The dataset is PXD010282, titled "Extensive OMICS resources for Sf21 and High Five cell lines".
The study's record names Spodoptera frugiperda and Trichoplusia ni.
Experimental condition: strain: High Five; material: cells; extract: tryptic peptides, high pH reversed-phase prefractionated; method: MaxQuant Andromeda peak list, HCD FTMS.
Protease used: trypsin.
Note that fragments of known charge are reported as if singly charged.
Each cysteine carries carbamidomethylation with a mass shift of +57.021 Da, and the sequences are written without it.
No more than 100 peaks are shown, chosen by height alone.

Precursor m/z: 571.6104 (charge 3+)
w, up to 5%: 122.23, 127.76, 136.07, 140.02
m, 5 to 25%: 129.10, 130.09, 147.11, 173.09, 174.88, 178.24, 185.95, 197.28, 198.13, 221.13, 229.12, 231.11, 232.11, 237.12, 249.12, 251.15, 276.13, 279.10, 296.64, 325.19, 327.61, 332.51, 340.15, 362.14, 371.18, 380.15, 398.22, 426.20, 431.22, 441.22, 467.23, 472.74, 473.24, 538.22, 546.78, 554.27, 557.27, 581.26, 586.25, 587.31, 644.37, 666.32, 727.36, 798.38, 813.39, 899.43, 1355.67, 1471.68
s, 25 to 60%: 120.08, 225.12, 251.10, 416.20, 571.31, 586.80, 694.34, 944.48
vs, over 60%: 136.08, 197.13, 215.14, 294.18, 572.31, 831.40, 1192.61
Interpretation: ELDYTFLHLDGDFK
Confidence: 99%
Alternative assignments: nothing close
PTMs: none; Monoisotopic mass: 1711.8094 Da; Intensity explained: 60%; Bonds covered: 8 of 13; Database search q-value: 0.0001; Protein: Protein SMG5 (LOC113503368, A0A7E5WL39); Residues: 136-149; Residues the ladder does not order: E1-D3, T5-F6, D10-D12
Assignments: y1 (147.11) | y2 (294.18) | y5 (581.26) | y6 (694.34) | y7 (831.40) | y7++ (416.20) | y8 (944.48) | y8++ (472.74) | y10 (1192.61) | y11 (1355.67) | y1-H2O (129.10) | y1-NH3 (130.09) | y7-H2O (813.39) | b2-H2O (225.12) | b3-H2O (340.15) | a2 (215.14) | internal-TF-CO (221.13) | internal-LD (229.12) | internal-TF-H2O (231.11) | internal-TF (249.12) | internal-DY-CO (251.10) | internal-LH (251.15) | internal-DY (279.10) | internal-DYT-H2O (362.14) | internal-DYT (380.15) | internal-FLH (398.22) | Imm-F (120.08) | Imm-Y (136.08)